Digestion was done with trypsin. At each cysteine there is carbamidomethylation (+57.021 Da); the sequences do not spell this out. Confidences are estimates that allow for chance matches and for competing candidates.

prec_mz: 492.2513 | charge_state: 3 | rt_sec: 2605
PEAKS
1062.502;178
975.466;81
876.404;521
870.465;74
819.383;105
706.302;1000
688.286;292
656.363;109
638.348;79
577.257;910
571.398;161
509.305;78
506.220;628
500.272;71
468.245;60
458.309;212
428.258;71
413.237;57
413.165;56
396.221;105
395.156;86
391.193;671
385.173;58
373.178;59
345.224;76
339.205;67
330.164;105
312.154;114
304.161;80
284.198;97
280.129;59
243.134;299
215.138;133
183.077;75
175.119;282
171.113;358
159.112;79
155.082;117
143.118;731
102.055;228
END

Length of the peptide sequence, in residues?
Its length is 14 residues.

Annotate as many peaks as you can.
175.119 (y1+ +R) | 304.161 (y2+ +E) | 391.193 (y3+ +S) | 506.220 (y4+ +D) | 577.257 (y5+ +A) | 706.302 (y6+ +E) | 819.383 (y7+ +I) | 876.404 (y8+ +G) | 975.466 (y9+ +V) | 1062.502 (y10+ +S) | 171.113 (b2+ +AV) | 284.198 (b3+ +L) | 413.237 (b4+ +E) | 500.272 (b5+ +S) | 656.363 (b7+ +VG) | 373.178 (y3-H2O+) | 280.129 (y5-H2O++) | 688.286 (y6-H2O+) | 638.348 (b7-H2O+) | 143.118 (a2+) | 215.138 (int(LE-CO)) | 243.134 (int(LE)) | 312.154 (int(LES-H2O)) | 330.164 (int(LES)) | 102.055 (imm. E)

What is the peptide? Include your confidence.
AVLESVGIEADSER (prob. 0.99)